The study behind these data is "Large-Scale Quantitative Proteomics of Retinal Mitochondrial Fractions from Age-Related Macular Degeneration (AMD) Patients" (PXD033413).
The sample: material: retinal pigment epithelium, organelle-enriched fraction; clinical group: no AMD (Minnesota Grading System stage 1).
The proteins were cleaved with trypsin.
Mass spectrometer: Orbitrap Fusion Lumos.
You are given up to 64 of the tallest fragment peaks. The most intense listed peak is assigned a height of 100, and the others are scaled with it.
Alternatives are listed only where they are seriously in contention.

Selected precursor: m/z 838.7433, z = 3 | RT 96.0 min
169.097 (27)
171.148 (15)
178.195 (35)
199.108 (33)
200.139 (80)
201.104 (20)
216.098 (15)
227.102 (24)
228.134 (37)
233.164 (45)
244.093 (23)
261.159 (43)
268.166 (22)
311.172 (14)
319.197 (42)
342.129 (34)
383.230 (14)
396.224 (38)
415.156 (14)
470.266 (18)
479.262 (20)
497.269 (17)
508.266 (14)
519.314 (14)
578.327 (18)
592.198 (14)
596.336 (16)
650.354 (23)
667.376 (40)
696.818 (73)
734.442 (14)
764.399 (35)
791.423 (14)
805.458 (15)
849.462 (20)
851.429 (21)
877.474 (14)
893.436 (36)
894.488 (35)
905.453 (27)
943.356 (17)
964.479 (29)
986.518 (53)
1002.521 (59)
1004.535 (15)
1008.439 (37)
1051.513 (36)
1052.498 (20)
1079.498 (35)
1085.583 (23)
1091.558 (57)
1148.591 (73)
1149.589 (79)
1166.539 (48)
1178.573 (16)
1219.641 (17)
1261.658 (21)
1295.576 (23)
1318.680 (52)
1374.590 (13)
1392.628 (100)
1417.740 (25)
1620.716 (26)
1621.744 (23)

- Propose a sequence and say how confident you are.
  #1 NLPAVQTVAPMPEDSAENMSITAK | 0.98

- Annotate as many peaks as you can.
  m/z 200.139: a2
m/z 228.134: b2
m/z 268.166: internal PAV
m/z 319.197: y3
m/z 342.129: internal PED
m/z 396.224: b4
m/z 497.269: internal PAVQT
m/z 519.314: y5
m/z 596.336: internal PAVQTV
m/z 650.354: y6
m/z 696.818: y13²⁺
m/z 764.399: y7
m/z 805.458: b8-H2O
m/z 877.474: b9-NH3
m/z 893.436: y8
m/z 964.479: y9
m/z 1051.513: y10
m/z 1166.539: y11
m/z 1219.641: b12
m/z 1295.576: y12
m/z 1392.628: y13
m/z 1620.716: y15
Probably mixed in: IFVGGLSVNTTVEDVK, charge 2, m/z 839.45; its peaks: b2 261.159, y8 905.453, y10 1091.558, y12 1261.658, y13 1318.680